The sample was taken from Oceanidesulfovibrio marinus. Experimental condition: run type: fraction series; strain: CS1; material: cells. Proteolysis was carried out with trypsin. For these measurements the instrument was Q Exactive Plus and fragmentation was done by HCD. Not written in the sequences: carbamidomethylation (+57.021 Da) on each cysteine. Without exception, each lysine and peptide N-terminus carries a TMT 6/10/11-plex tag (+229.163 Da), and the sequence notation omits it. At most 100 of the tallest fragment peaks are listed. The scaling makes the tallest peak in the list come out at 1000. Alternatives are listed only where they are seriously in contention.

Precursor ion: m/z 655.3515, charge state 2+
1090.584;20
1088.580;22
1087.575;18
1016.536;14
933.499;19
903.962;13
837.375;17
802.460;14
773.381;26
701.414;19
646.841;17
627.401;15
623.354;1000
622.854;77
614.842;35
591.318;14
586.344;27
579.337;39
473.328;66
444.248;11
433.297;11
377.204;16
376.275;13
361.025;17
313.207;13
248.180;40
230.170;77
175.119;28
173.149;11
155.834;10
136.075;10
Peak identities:
  376.275 y1 +K
  473.328 y2 +P
  701.414 y4 +NN
  802.460 y5 +T
  933.499 y6 +M
  377.204 b1 +M[Oxidation]
  837.375 b5
  444.248 b2-CH4SO
  773.381 b5-CH4SO
  623.354 precursor-CH4SO²⁺
  646.841 precursor-NH3²⁺
  230.170 whole tag
Best match: M[Oxidation]MTNNPK
Probability correct: 90%
Elemental formula: C49[13C]8H98N12[15N]2O16S2
Precursor mass error: -3.9 ppm
Intensity explained: 75%
Cleavages seen: 5 of 6
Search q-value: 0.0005
Taxon: Oceanidesulfovibrio marinus
Neutral mass: 1308.688 Da
Order not fixed by the main ion series: none